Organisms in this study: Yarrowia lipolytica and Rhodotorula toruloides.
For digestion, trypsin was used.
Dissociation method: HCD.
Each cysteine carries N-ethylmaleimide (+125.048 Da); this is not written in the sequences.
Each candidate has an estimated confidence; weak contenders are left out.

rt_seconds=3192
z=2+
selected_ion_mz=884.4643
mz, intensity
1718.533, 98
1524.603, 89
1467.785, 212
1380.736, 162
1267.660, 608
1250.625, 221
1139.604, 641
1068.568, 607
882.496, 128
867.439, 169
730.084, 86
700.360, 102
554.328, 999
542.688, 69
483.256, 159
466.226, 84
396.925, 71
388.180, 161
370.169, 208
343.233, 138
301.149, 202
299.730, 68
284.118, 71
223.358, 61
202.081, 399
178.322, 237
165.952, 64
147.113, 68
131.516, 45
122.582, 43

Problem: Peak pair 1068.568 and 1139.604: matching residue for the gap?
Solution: gap=71.036; residue=alanine (A); residue mass=71.037

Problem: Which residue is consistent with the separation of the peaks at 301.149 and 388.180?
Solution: The residue mass of serine (S) is 87.032, which matches the gap of 87.031.

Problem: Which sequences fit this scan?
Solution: SNVSIQAGEQSIPNPVK (secure)

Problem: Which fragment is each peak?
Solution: 147.11 is y1, 202.08 is b2, 301.15 is b3, 343.23 is y3, 370.17 is b4-H2O, 388.18 is b4, 483.26 is b5-H2O, 554.33 is y5, 700.36 is b7, 882.50 is y8, 1068.57 is y10, 1139.60 is y11, 1250.63 is y12-NH3, 1267.66 is y12, 1380.74 is y13, 1467.79 is y14

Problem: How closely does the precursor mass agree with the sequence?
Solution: theoretical_mz=884.4654; error=-1.3 ppm.

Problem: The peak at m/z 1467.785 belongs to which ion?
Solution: The peak at m/z 1467.785 belongs to y14, i.e. the last 14 residues (SIQAGEQSIPNPVK), charge 1+.